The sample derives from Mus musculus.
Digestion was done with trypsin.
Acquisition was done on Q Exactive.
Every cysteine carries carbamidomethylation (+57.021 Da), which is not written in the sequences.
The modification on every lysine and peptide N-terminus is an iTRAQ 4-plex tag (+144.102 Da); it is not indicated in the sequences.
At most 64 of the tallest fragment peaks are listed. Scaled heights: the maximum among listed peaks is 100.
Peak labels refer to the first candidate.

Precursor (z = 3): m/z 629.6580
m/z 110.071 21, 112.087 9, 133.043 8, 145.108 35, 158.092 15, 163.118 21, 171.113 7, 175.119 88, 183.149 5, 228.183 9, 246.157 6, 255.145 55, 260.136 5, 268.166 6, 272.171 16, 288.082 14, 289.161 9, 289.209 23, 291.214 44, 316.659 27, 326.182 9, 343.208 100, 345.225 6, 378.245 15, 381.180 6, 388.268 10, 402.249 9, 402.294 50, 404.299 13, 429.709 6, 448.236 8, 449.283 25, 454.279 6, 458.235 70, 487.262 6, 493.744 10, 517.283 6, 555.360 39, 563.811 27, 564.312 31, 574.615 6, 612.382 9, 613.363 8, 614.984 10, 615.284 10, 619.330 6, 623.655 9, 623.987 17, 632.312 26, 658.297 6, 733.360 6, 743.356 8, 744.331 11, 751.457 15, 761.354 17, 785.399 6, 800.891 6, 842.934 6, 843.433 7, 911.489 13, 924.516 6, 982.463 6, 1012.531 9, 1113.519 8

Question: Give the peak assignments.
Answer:
m/z 175.119: y1 +R
m/z 345.225: y3 +GI
m/z 555.360: y5 +PL
m/z 563.811: y10++
m/z 743.356: y13++ +DDE
m/z 246.157: b1 +T
m/z 517.283: b3 +RD
m/z 632.312: b4 +D
m/z 316.659: b4++
m/z 761.354: b5 +E
m/z 381.180: b5++
m/z 429.709: b6++ +P
m/z 158.092: y1-NH3
m/z 751.457: y7-NH3
m/z 911.489: y8-NH3
m/z 1012.531: y9-NH3
m/z 619.330: y11-H2O++
m/z 615.284: b4-NH3
m/z 744.331: b5-NH3
m/z 658.297: b10-NH3++
m/z 733.360: a5
m/z 623.655: p-H2O+++
m/z 623.987: p-NH3+++
m/z 268.166: internal PLG
m/z 112.087: immonium R-NH3
m/z 133.043: immonium C(cam)
m/z 145.108: intact tag
m/z 564.312: y10++ isotope

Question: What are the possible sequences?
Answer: TRDDEPTCGRPLGIR
Estimated confidence: confident, 99%

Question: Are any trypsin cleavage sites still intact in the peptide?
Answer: 1 missed, following R2.

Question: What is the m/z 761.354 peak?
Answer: The ion at m/z 761.354 is b5, corresponding to the first 5 residues (TRDDE), charge 1+.

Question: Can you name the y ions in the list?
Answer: y1, y3, y5, y10 and y13.